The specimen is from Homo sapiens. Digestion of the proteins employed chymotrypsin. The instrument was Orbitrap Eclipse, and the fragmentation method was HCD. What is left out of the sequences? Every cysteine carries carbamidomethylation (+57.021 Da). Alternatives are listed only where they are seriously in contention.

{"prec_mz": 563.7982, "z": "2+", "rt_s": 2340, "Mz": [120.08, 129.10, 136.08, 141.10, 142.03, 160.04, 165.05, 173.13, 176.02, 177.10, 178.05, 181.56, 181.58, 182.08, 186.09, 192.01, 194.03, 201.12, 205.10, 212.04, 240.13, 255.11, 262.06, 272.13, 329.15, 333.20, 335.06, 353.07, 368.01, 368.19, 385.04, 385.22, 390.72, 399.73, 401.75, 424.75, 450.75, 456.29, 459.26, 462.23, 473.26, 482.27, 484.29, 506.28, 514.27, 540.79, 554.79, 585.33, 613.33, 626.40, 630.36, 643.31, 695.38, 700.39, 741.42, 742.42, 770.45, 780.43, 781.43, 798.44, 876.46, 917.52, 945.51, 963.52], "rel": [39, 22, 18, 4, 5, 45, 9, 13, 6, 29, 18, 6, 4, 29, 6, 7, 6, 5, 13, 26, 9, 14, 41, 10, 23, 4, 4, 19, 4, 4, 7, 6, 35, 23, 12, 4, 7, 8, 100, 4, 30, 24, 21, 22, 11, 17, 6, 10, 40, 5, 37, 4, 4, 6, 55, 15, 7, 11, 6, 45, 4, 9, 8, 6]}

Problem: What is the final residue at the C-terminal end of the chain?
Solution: It is tyrosine (Y).

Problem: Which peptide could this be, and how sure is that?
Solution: DRIVEKGFY
Confidence: firm
Not ruled out: -

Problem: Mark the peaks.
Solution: 120.08 -> imm(F) | 136.08 -> imm(Y) | 177.10 -> internal GF-CO | 182.08 -> y1+ | 205.10 -> internal GF | 255.11 -> b2-NH3+ | 272.13 -> b2+ | 329.15 -> y2+ | 368.19 -> b3-NH3+ | 385.22 -> b3+ | 390.72 -> b7-H2O++ | 399.73 -> b7++ | 456.29 -> a4+ | 462.23 -> internal EKGF | 473.26 -> b8++ | 484.29 -> b4+ | 506.28 -> y8++ | 514.27 -> y4+ | 554.79 -> precursor-H2O++ | 585.33 -> a5+ | 613.33 -> b5+ | 643.31 -> y5+ | 741.42 -> b6+ | 770.45 -> a7+ | 780.43 -> b7-H2O+ | 781.43 -> b7-NH3+ | 798.44 -> b7+ | 917.52 -> a8+ | 945.51 -> b8+

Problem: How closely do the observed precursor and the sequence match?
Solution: Calculation gives m/z 563.7982, hence an error of 0.0 ppm.

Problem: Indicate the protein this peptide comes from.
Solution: Calcium/calmodulin-dependent protein kinase type 1 (CAMK1, Q14012), residues 105 to 113 (other genes whose proteins hold it: 1).